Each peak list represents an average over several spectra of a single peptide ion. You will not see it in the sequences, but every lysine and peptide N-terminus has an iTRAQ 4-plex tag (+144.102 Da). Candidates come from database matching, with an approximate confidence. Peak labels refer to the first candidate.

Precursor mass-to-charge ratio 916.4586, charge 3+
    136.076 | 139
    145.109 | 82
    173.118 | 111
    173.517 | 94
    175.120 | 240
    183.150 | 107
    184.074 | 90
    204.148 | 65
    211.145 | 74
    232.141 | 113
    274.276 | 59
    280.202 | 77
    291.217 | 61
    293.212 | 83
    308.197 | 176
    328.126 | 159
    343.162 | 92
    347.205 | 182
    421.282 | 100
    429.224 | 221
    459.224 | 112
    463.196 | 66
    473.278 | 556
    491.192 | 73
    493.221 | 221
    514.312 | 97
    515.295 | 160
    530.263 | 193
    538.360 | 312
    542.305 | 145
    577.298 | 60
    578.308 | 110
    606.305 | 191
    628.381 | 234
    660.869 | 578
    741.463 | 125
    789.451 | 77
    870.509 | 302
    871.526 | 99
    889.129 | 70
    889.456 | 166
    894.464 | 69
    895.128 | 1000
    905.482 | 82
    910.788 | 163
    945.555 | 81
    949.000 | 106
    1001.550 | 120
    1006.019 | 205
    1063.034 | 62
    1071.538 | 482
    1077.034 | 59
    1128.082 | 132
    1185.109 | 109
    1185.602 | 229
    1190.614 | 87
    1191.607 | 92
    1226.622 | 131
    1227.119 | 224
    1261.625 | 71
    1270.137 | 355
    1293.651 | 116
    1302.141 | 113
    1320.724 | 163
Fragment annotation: cleaved tag = 145.11 | y1 = 175.12 | a1 = 204.15 | b1 = 232.14 | int(IND) = 343.16 | y3 = 347.21 | b3-CH4SO = 429.22 | y4-NH3 = 459.22 | y8++ = 473.28 | b3 = 493.22 | b4-CH4SO = 542.31 | y5 = 577.30 | a4 = 578.31 | b4 = 606.31 | y11++ = 660.87 | y7 = 789.45 | precursor-CH4SO+++ = 895.13 | y15++ = 905.48 | precursor-NH3+++ = 910.79 | y8 = 945.56 | y16++ = 949.00 | y17++ = 1006.02 | y18-NH3++ = 1063.03 | y18++ = 1071.54 | b17-H2O++ = 1077.03 | y19++ = 1128.08 | y20++ = 1185.11 | y20++ isotope = 1185.60 | y10-NH3 = 1190.61 | y10-NH3 isotope = 1191.61 | y11 = 1320.72
ID: SM[Oxidation]NIMNSFINDIFDRLVTEATR (0.99)
PTMs: oxidation on M2 | Elemental formula: C115[13C]3H191N32[15N]O38S2 | Calculated mass: 2746.3540 Da | Order not shown by the fragments: F8-D11, I12-D14, L16-V17, T18-E19, A20-T21

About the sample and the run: Species of origin: Plasmodium falciparum. Ion dissociation was performed by HCD.